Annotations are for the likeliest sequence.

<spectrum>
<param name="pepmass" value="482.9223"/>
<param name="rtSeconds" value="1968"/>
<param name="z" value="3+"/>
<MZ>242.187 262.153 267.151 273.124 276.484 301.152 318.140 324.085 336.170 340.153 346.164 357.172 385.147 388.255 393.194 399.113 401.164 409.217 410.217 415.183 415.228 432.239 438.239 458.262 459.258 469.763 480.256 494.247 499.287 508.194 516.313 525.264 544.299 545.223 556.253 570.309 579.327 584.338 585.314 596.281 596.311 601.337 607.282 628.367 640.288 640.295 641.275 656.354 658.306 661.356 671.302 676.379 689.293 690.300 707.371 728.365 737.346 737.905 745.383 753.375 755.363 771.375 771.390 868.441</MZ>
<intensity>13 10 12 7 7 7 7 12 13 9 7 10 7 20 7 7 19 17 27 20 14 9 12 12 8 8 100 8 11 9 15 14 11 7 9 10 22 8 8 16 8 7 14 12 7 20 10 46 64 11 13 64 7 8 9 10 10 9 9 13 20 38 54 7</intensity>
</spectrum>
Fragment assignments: 262.153 = y2+, 409.217 = y3+, 480.256 = y4+, 579.327 = y5+, 676.379 = y6+, 242.187 = b2+, 656.354 = b6+, 771.390 = b7+, 868.441 = b8+, 525.264 = b5-H2O+, 753.375 = b7-H2O+, 628.367 = a6+, 415.183 = internal DEGL
Call: LKDEGLDPVAFSR
Conf.: confident
Formula: C64H103N17O21; Precursor mass error: -4.4 ppm; Protein match: NADH-ubiquinone oxidoreductase (CCNA_03538, A0A0H3CF78)
Likely interfering peptide: LKIDMVNDQLAGK, charge 3, m/z 482.26; its peaks: 388.255 = y4+, 516.313 = y5+, 601.337 = b5+, 745.383 = y7+

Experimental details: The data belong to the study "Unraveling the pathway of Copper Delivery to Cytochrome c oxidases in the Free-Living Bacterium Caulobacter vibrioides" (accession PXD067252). The sample comes from Caulobacter vibrioides NA1000. Enzyme: trypsin. Data were collected on timsTOF Pro.